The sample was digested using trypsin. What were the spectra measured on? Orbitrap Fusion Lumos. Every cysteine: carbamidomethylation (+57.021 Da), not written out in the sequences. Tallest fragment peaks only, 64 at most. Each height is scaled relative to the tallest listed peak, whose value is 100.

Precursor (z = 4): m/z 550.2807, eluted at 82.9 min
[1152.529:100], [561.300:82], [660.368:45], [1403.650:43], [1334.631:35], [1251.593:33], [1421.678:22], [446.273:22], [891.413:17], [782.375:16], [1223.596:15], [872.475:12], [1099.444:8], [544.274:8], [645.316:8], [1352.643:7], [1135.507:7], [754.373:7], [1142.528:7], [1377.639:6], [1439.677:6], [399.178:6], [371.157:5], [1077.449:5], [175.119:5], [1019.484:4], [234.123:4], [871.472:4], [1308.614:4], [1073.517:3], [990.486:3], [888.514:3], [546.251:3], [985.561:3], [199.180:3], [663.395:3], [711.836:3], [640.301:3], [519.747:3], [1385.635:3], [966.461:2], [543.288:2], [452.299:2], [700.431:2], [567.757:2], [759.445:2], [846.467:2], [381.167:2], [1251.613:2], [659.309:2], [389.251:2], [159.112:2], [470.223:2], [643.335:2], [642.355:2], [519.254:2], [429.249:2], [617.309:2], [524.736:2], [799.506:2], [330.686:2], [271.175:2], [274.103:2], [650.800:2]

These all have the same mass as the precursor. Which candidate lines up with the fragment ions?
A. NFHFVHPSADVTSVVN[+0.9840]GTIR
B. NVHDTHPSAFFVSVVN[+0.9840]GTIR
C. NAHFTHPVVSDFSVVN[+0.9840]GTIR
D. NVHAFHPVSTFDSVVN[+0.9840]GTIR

The answer is NFHFVHPSADVTSVVN[+0.9840]GTIR, option A. Matching b and y ions: 18 for A, 10 for B, 12 for C and 10 for D.

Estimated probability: 0.99
Ions assigned:
b10: 1152.529
y5: 561.300
y6: 660.368
b12-H2O: 1334.631
b11: 1251.593
b13-H2O: 1421.678
y4: 446.273
b6: 782.375
a11: 1223.596
y5-NH3: 544.274
b5: 645.316
b12: 1352.643
b10-NH3: 1135.507
b13: 1439.677
b3: 399.178
internal PSAD: 371.157
y1: 175.119
b9-H2O: 1019.484
a2: 234.123
b4: 546.251
b13-NH3^2: 711.836
b8: 966.461
y5-H2O: 543.288
b10-H2O^2: 567.757
y7: 759.445
y8: 846.467
b3-H2O: 381.167
y3: 389.251
internal PSADV: 470.223
y6-NH3: 643.335
y6-H2O: 642.355
b9^2: 519.254
y4-NH3: 429.249
y6^2: 330.686
y2-NH3: 271.175
internal SAD: 274.103